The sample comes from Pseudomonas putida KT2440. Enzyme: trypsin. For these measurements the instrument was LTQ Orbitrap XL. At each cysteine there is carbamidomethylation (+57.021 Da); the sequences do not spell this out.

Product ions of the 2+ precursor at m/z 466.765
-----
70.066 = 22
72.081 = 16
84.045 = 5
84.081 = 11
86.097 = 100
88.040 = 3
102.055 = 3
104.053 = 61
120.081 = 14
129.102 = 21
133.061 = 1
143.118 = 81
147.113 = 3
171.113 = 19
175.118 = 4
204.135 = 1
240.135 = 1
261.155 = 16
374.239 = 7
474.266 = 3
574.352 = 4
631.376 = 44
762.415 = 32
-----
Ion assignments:
imm(K-NH3): 84.08
imm(L/I): 86.10
imm(M): 104.05
y1-H2O: 129.10
a2: 143.12
y1: 147.11
b2: 171.11
y2: 204.14
y3: 261.16
y4: 374.24
y6: 574.35
y7: 631.38
y8: 762.42
Candidates, best first:
  GLMGSLLGGK	0.99
Modified residues: none
Calculated monoisotopic mass: 931.5161 Da
From protein: AAA+ ATPase domain-containing protein (PP_1372, Q88N44)
Residues whose order the peaks leave open: G1-L2, S5-L6